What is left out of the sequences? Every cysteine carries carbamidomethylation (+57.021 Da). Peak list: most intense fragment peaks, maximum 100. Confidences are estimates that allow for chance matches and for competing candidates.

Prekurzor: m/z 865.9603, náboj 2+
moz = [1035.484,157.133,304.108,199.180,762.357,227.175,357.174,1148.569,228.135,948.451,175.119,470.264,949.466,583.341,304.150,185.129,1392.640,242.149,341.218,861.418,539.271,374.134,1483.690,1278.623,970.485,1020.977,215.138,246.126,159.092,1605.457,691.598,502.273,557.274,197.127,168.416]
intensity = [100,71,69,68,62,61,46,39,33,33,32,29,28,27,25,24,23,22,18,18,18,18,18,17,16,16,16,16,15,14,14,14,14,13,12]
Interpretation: LIINELSSVMEANAAR [near certain]
Modified residues: none
Calculated mass: 1729.9033 Da
Matched intensity: 52%
Cleavages seen: 8 of 15
Protein: Importin 9 (IPO9, G5E567)
Position in protein: 919-934
Neutral mass: 1729.906 Da
Explained peaks:
  175.119 y1
  199.180 a2
  227.175 b2
  228.135 int IN
  341.218 int IIN
  357.174 int INE
  502.273 y5
  583.341 b5
  762.357 y7
  861.418 y8
  948.451 y9
  1035.484 y10
  1148.569 y11

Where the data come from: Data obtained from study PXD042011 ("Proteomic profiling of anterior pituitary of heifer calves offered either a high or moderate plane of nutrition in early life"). The specimen is from Bos taurus. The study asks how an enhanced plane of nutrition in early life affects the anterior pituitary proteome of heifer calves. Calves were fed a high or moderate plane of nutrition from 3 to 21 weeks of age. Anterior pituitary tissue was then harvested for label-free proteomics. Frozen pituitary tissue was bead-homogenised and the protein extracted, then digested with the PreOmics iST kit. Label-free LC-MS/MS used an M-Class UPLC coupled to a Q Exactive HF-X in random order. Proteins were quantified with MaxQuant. Recorded for this sample: material: anterior pituitary; time: 21 weeks of age. Digestion: trypsin. Fragmentation type: HCD.